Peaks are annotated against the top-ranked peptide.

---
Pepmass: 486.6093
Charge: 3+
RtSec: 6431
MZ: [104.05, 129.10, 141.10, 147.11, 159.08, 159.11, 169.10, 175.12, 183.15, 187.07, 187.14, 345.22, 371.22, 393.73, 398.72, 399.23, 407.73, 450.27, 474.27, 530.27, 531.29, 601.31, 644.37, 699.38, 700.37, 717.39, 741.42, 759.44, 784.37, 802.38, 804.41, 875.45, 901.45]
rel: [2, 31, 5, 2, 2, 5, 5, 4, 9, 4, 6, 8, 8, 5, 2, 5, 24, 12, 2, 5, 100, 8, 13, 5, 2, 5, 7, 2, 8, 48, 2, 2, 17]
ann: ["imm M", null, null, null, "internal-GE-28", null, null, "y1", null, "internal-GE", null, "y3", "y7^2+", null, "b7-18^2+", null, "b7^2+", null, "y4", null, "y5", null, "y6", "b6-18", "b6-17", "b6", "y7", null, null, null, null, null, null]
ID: KLKMESPIGELGR
Chance of being right: 50%
Not ruled out: KLKMESPLGELGR, 50%
I/L variants: identical fragment masses.

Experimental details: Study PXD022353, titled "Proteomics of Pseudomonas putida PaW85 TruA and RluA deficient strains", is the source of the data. The sample was prepared from Pseudomonas putida KT2440. Protein cleavage by trypsin. Instrument of acquisition: LTQ Orbitrap XL.